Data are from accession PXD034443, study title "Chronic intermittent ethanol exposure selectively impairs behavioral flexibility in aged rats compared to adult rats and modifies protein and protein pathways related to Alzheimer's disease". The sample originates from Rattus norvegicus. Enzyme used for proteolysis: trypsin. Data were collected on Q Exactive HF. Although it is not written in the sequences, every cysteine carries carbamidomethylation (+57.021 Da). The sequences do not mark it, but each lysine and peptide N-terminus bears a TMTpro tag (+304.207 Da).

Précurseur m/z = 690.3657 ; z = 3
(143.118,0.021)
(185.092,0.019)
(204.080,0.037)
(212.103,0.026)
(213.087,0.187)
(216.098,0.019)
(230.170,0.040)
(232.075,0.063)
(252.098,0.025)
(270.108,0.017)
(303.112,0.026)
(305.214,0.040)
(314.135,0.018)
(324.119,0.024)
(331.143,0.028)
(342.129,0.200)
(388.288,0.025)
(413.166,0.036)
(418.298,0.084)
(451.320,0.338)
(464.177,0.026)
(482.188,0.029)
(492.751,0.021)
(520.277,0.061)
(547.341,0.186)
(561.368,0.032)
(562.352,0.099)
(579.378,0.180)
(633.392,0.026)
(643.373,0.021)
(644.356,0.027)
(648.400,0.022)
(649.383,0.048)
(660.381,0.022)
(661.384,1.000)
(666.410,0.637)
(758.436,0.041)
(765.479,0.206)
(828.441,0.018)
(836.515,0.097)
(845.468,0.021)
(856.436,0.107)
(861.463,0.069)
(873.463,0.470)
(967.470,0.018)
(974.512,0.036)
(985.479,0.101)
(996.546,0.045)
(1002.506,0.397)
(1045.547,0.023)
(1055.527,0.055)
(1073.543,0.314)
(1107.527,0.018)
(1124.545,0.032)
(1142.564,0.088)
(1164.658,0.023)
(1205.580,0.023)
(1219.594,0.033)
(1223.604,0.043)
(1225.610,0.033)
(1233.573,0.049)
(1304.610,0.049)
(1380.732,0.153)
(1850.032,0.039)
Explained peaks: 185.092 is int. PD-CO, 204.080 is int. AC-CO, 212.103 is int. NP, 213.087 is int. PD, 216.098 is int. SQ, 232.075 is int. AC, 303.112 is int. ACA, 305.214 is intact tag, 324.119 is int. PDE-H2O, 331.143 is int. CAV, 342.129 is int. PDE, 413.166 is int. PDEA, 418.298 is b1, 451.320 is y1, 547.341 is b2, 561.368 is y2-H2O, 562.352 is y2-NH3, 579.378 is y2, 633.392 is a3, 643.373 is b3-H2O, 644.356 is b3-NH3, 648.400 is y3-H2O, 649.383 is y3-NH3, 661.384 is b3, 666.410 is y3, 758.436 is b4, 765.479 is y4, 836.515 is y5, 845.468 is a5, 856.436 is b5-NH3, 873.463 is b5, 974.512 is a6, 985.479 is b6-NH3, 996.546 is y6, 1002.506 is b6, 1045.547 is a7, 1055.527 is b7-H2O, 1073.543 is b7, 1205.580 is a8, 1233.573 is b8, 1304.610 is b9
Suggested sequence: LENPDEACAVSQK
Confidence: very strong, 99%
Next best: none close
PTMs: only the fixed ones | Calculated mass: 2068.0756 Da | Matched intensity: 86% | Backbone bonds with an ion: 12 of 12 | Order not fixed by the main ion series: none